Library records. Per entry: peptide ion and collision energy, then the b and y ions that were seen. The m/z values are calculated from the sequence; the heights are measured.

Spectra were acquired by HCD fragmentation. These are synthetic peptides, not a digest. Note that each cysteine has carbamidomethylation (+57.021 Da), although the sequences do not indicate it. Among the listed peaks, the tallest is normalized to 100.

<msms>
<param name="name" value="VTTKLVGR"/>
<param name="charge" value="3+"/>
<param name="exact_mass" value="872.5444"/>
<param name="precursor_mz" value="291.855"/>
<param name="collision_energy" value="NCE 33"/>
<productMz>175.119 232.140 331.209 444.293 572.388 673.436</productMz>
<int>41.0 22.0 51.0 100.0 39.0 7.0</int>
<annotation>"y1" "y2" "y3" "y4" "y5" "y6"</annotation>
</msms>

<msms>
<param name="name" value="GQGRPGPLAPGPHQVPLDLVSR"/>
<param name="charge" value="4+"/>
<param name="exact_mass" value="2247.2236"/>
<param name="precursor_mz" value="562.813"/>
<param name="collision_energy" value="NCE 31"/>
<productMz>175.119 186.087 237.655 262.151 295.169 325.672 361.219 382.214 399.210 400.237 417.733 450.906 472.265 474.303 483.928 496.263 553.284 582.330 589.330 611.826 630.857 659.367 669.381 675.855 688.388 702.414 707.894 725.389 743.412 763.421 799.467 799.954 830.458 834.458 887.971 898.536 925.518 1026.594 1163.653</productMz>
<int>6.0 9.0 2.0 9.0 2.0 10.0 18.0 14.0 5.0 12.0 22.0 1.0 4.0 25.0 1.0 2.0 9.0 3.0 38.0 4.0 8.0 7.0 1.0 11.0 62.0 10.0 100.0 32.0 16.0 10.0 51.0 3.0 1.0 19.0 5.0 13.0 1.0 8.0 2.0</int>
<annotation>"y1" "b2" "y4++" "y2" "y5++" "b7++" "y3" "b8++" "b4" "y7++" "b9++" "b14+++" "y13+++" "y4" "b15+++" "b5" "b6" "y10++" "y5" "b13++" "y11++" "y12++" "y19+++" "b14++" "y20+++" "y6" "y13++" "b15++" "y14++" "b8" "y7" "y15++" "b17++" "b9" "b18++" "y8" "y18++" "y9" "y10"</annotation>
</msms>

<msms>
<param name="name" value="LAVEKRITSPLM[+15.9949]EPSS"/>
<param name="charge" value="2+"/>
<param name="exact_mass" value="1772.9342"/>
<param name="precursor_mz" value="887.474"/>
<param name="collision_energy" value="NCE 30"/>
<productMz>185.128 193.082 284.197 290.135 413.239 419.177 548.330 566.213 604.872 678.389 681.358 697.436 742.911 776.349 791.437 795.414 810.520 830.932 834.953 863.382 911.567 998.599 1095.652 1208.736 1233.614 1355.771 1361.709 1484.814 1490.752</productMz>
<int>14.0 21.0 8.0 100.0 5.0 12.0 4.0 9.0 9.0 24.0 5.0 12.0 70.0 26.0 15.0 7.0 8.0 5.0 7.0 11.0 19.0 27.0 2.0 26.0 5.0 18.0 3.0 37.0 4.0</int>
<annotation>"b2" "y2" "b3" "y3" "b4" "y4" "b10++" "y5" "b11++" "b12++" "y12++" "b6" "b13++" "y7" "b14++" "y14++" "b7" "y15++" "b15++" "y8" "b8" "b9" "b10" "b11" "y11" "b12" "y12" "b13" "y13"</annotation>
</msms>

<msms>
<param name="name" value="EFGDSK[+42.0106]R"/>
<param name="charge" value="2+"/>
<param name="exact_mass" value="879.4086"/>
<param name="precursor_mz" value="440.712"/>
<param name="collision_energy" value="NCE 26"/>
<productMz>175.119 274.145 277.118 302.656 345.224 376.190 432.257 547.283 604.305 751.373</productMz>
<int>13.0 4.0 3.0 8.0 16.0 7.0 61.0 21.0 100.0 4.0</int>
<annotation>"y1" "y4++" "b2" "y5++" "y2" "y6++" "y3" "y4" "y5" "y6"</annotation>
</msms>

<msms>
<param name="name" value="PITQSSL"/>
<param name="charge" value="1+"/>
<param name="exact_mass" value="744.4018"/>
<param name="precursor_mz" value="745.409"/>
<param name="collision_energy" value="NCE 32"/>
<productMz>211.144 306.166 312.192 434.225 440.250 527.282 535.272</productMz>
<int>100.0 35.0 91.0 27.0 77.0 50.0 36.0</int>
<annotation>"b2" "y3" "b3" "y4" "b4" "b5" "y5"</annotation>
</msms>

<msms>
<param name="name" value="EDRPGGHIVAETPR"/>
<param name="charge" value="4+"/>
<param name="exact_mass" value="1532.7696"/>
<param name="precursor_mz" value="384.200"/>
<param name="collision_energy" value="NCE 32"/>
<productMz>136.589 175.119 272.172 373.219 375.170 431.712 481.246 502.262 516.765 573.299 612.274 672.367 749.333 862.417</productMz>
<int>8.0 54.0 100.0 23.0 26.0 13.0 8.0 12.0 6.0 24.0 7.0 8.0 21.0 2.0</int>
<annotation>"y2++" "y1" "y2" "y3" "b7++" "b8++" "b9++" "y4" "b10++" "y5" "b6" "y6" "b7" "b8"</annotation>
</msms>

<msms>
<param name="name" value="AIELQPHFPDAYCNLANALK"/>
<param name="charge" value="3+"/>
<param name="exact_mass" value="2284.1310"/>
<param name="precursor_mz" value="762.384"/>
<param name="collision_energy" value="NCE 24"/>
<productMz>147.113 185.128 260.197 314.171 331.234 427.255 445.277 452.239 516.314 533.771 555.314 569.290 574.790 610.309 629.398 675.330 691.841 743.441 748.864 771.856 789.425 817.393 828.877 865.920 885.419 903.472 920.938 929.949 936.494 986.491 1013.478 1051.012 1066.535 1137.572 1148.573 1219.611 1252.599 1349.652 1382.674 1496.720 1730.832</productMz>
<int>6.0 62.0 4.0 43.0 3.0 15.0 6.0 7.0 17.0 7.0 10.0 1.0 1.0 2.0 9.0 7.0 1.0 19.0 5.0 2.0 1.0 12.0 3.0 92.0 2.0 21.0 10.0 15.0 3.0 38.0 3.0 100.0 6.0 4.0 2.0 7.0 1.0 16.0 4.0 4.0 1.0</int>
<annotation>"y1" "b2" "y2" "b3" "y3" "b4" "y4" "y8++" "y5" "y9++" "b5" "y10++" "b10++" "b11++" "y6" "y12++" "b12++" "y7" "y13++" "b13++" "b7" "y14++" "b14++" "y15++" "b15++" "y8" "b16++" "y16++" "b8" "y17++" "b18++" "y18++" "y9" "y10" "b10" "b11" "y11" "y12" "b12" "y13" "y15"</annotation>
</msms>

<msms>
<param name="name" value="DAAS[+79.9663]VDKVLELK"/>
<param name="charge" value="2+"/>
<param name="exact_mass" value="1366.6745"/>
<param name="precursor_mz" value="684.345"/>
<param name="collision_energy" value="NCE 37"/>
<productMz>147.113 187.071 260.197 389.239 502.324 601.392 729.487 844.514 943.582</productMz>
<int>100.0 65.0 93.0 15.0 35.0 29.0 31.0 56.0 10.0</int>
<annotation>"y1" "b2" "y2" "y3" "y4" "y5" "y6" "y7" "y8"</annotation>
</msms>

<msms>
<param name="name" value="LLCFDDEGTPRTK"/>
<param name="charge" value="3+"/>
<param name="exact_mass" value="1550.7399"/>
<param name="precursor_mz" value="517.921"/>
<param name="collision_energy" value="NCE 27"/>
<productMz>227.175 251.161 330.195 387.206 394.717 452.230 501.314 509.744 583.278 602.362 659.383 663.293 719.835 788.426 903.453 1018.480 1165.548</productMz>
<int>16.0 2.0 2.0 4.0 2.0 2.0 16.0 5.0 20.0 2.0 8.0 100.0 20.0 4.0 3.0 4.0 1.0</int>
<annotation>"b2" "y4++" "y6++" "b3" "y7++" "y8++" "y4" "y9++" "y10++" "y5" "y6" "y11++" "y12++" "y7" "y8" "y9" "y10"</annotation>
</msms>

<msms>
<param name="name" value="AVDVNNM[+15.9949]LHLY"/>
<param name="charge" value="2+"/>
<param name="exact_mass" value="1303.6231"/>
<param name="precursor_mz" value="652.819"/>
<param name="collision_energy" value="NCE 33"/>
<productMz>171.113 182.081 286.140 295.165 385.208 432.224 460.718 499.251 510.253 545.308 562.282 692.344 760.329 806.387 920.429 1010.472 1019.498 1134.525</productMz>
<int>56.0 7.0 100.0 7.0 5.0 44.0 4.0 1.0 2.0 13.0 6.0 10.0 2.0 20.0 49.0 1.0 17.0 37.0</int>
<annotation>"b2" "y1" "b3" "y2" "b4" "y3" "y7++" "b5" "y8++" "y4" "b10++" "y5" "b7" "y6" "y7" "b9" "y8" "y9"</annotation>
</msms>

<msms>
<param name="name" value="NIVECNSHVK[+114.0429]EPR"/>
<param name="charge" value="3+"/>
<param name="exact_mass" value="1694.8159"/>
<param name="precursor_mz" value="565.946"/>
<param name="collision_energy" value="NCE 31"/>
<productMz>228.134 272.172 327.203 401.214 440.243 483.759 540.781 620.796 643.352 685.318 734.852 742.421 791.394 879.480 966.512 1080.554 1240.585</productMz>
<int>16.0 20.0 3.0 4.0 2.0 2.0 3.0 21.0 10.0 35.0 100.0 8.0 2.0 5.0 3.0 2.0 1.0</int>
<annotation>"b2" "y2" "b3" "y3" "y6++" "y7++" "y8++" "y9++" "y4" "y10++" "y11++" "y5" "y12++" "y6" "y7" "y8" "y9"</annotation>
</msms>

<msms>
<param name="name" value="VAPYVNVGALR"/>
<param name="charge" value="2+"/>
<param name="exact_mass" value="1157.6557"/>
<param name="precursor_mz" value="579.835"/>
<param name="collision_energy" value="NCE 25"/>
<productMz>171.113 416.262 494.782 515.330 530.297 629.373 728.441 891.505 988.557</productMz>
<int>3.0 3.0 100.0 1.0 6.0 7.0 8.0 4.0 9.0</int>
<annotation>"b2" "y4" "y9++" "y5" "b5" "y6" "y7" "y8" "y9"</annotation>
</msms>

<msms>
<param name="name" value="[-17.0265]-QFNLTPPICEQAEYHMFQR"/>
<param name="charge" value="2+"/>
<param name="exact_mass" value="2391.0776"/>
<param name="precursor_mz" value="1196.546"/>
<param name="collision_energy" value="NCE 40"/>
<productMz>175.119 259.108 303.178 373.151 450.246 486.235 581.286 587.282 718.345 749.814 806.356 854.882 881.409 903.409 1010.451 1081.488 1209.547 1338.590 1498.620 1611.704 1708.757 1805.810</productMz>
<int>10.0 21.0 5.0 100.0 10.0 6.0 13.0 9.0 14.0 4.0 1.0 4.0 18.0 12.0 9.0 13.0 11.0 10.0 16.0 6.0 11.0 24.0</int>
<annotation>"y1" "b2" "y2" "b3" "y3" "b4" "y4" "b5" "y5" "y11++" "y12++" "y13++" "y6" "y14++" "y7" "y8" "y9" "y10" "y11" "y12" "y13" "y14"</annotation>
</msms>